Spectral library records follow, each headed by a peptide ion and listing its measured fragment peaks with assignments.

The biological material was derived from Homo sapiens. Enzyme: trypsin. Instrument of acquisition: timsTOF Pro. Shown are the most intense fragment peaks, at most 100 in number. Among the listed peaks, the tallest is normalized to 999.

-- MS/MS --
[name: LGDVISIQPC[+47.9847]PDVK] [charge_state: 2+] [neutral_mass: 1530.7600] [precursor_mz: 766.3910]
246.186 | 30
272.125 | 33 "GDV internal"
286.143 | 178 "b_3"
312.157 | 55 "PDV internal"
357.214 | 193 "a_4"
359.206 | 48
361.206 | 36 "y_3"
377.114 | 43 "QPC[+47.9847] internal"
385.211 | 227 "b_4"
386.208 | 51
399.205 | 28
399.225 | 63
416.149 | 28
426.240 | 31
428.251 | 29
437.203 | 57
440.254 | 77 "y_4-H2O"
442.274 | 61
454.231 | 73
454.276 | 33
458.263 | 812 "y_4"
460.274 | 81
461.135 | 119 "PC[+47.9847]PD internal"
463.145 | 39
468.245 | 79
469.278 | 27
470.299 | 115 "a_5"
472.245 | 33
481.279 | 27
486.261 | 27
487.235 | 52
487.255 | 28
496.244 | 29
498.294 | 160 "b_5"
532.212 | 168
536.778 | 28
539.317 | 98
552.301 | 27
560.202 | 138 "PC[+47.9847]PDV internal"
566.353 | 27
567.317 | 258 "b_6-H2O"
572.181 | 29
573.163 | 32
585.325 | 184 "b_6"
589.193 | 27
590.201 | 27
598.306 | 36
608.337 | 29
609.255 | 172 "y_5"
610.268 | 35
611.253 | 30
614.319 | 30
615.294 | 27
626.359 | 28
643.241 | 40
658.385 | 66
660.267 | 28
671.240 | 89
671.420 | 36
680.399 | 167 "b_7-H2O"
688.256 | 93
688.292 | 55 "y_6-H2O"
690.298 | 29
695.378 | 112
698.412 | 115 "b_7"
703.362 | 60
706.309 | 999 "y_6"
713.388 | 68
714.381 | 34
715.436 | 83
724.360 | 38
745.331 | 29
749.430 | 27
757.294 | 30
768.367 | 43
773.358 | 30
789.311 | 32
791.426 | 29
799.474 | 31
801.343 | 32
807.358 | 29
808.457 | 94 "b_8-H2O"
809.461 | 97 "b_8-H2O isotope"
816.355 | 117 "y_7-H2O"
817.344 | 104 "y_7-NH3"
825.281 | 31
826.464 | 296 "b_8"
834.365 | 322 "y_7"
835.384 | 58
836.363 | 53
853.346 | 28
860.382 | 49
888.379 | 147
923.524 | 28 "b_9"
983.453 | 38
984.564 | 60
1034.474 | 88 "y_9"
1035.488 | 111
1147.562 | 47 "y_10"
1192.655 | 30
P(correct): 90%